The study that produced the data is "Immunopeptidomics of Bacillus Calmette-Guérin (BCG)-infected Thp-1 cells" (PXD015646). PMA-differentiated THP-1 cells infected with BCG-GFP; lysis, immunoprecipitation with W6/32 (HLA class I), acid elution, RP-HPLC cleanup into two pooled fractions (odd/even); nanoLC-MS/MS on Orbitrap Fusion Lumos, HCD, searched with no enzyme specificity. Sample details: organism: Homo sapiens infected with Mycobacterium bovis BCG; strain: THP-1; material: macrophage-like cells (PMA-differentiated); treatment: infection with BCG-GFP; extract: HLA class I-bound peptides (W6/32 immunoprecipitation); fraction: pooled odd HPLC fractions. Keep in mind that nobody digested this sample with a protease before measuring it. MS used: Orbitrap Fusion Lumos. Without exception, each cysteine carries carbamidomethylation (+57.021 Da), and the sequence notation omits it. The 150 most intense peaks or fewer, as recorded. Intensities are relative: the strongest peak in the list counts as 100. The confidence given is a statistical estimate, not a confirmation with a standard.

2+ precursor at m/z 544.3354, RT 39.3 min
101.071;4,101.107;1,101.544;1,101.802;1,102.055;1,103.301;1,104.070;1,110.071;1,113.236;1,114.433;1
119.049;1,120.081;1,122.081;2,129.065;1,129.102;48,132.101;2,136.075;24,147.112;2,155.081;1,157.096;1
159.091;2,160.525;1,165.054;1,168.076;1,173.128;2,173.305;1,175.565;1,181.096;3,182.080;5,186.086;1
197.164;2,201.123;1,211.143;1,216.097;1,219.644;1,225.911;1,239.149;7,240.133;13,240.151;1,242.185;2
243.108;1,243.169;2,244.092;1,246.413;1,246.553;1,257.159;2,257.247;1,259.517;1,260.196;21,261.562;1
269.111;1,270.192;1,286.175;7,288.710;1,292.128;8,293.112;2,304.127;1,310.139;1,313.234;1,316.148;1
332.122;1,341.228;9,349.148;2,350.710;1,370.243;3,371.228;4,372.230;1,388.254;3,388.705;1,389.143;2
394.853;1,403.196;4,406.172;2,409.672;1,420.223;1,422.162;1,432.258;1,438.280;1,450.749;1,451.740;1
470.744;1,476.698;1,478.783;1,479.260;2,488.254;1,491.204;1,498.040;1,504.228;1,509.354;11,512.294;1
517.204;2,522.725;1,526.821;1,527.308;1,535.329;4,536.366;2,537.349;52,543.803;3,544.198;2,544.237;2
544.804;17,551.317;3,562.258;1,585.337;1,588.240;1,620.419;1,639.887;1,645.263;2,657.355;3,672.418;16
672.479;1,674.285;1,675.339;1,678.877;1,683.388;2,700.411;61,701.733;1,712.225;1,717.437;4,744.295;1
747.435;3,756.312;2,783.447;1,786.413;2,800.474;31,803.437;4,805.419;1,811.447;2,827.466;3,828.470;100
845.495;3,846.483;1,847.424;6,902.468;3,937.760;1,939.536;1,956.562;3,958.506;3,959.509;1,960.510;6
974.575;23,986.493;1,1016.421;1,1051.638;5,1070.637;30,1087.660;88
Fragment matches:
y1: 132.101
y2: 260.196
y3: 388.254
y4: 551.317
y6: 747.435
b2: 270.192
b3: 341.228
b4: 438.280
b4^2+: 219.644
b5: 537.349
b6: 700.411
b6^2+: 350.710
b7: 828.470
b8: 956.562
b8^2+: 478.783
y2-H2O: 242.185
y2-NH3: 243.169
y3-H2O: 370.243
y3-NH3: 371.228
b6-NH3: 683.388
b7-NH3: 811.447
b8-NH3: 939.536
a3: 313.234
a5: 509.354
a6: 672.418
a7: 800.474
precursor-H2O^2+: 535.329
precursor: 1087.660
QK internal: 257.159
YQ internal: 292.128
YQK internal: 420.223
Q immonium: 101.071
K immonium: 101.107
Y immonium: 136.075
y3-NH3 isotope: 372.230
Possible identities:
1. RLAPVYQKL, almost certain, 99%
Mods: none
Mass error: +1.2 ppm
Explained intensity: 62%
Cleavages seen: 7 of 8
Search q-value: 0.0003
From protein: Transforming growth factor-beta-induced protein ig-h3 (TGFBI, Q15582)